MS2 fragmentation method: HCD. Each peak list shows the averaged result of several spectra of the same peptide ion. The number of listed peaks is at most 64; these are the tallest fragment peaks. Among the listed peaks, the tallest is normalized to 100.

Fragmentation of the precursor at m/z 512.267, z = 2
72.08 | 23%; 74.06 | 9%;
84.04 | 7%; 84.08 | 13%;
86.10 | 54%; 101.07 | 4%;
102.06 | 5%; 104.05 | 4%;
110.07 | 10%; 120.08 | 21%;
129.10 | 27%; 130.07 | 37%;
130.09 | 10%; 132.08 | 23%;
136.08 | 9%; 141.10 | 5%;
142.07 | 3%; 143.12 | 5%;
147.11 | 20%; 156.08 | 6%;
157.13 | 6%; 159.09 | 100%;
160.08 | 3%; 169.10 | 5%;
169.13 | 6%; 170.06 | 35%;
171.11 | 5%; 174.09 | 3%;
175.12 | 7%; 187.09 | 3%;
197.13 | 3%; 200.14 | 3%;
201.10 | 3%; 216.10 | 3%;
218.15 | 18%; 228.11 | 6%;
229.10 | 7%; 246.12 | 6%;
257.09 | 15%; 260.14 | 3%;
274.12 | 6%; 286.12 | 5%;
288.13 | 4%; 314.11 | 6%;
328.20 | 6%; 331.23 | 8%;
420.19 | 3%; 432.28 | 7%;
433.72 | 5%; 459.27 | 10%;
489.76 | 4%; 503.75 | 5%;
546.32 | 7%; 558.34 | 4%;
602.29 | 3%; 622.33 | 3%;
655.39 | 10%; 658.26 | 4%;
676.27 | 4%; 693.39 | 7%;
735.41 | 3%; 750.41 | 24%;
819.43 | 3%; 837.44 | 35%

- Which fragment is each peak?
  imm(T) 74.06, imm(K-NH3) 84.08, imm(L/I) 86.10, imm(F) 120.08, y1-H2O 129.10, y1-NH3 130.09, y1 147.11, imm(W) 159.09, y2-H2O 200.14, NT internal 216.10, y2 218.15, a2 246.12, b2 274.12, y3 331.23, GFNT internal 420.19, y4 432.28, precursor-NH3++ 503.75, y5 546.32, b6-NH3 676.27, y6 693.39, y7 750.41, y8-H2O 819.43, y8 837.44

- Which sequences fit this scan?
  WSGFNTLAK, secure

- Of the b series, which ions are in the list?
  b2.

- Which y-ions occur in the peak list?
  y1, y2, y3, y4, y5, y6, y7 and y8.

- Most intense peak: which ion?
  At m/z 159.09: imm(W), corresponding to the immonium ion of tryptophan.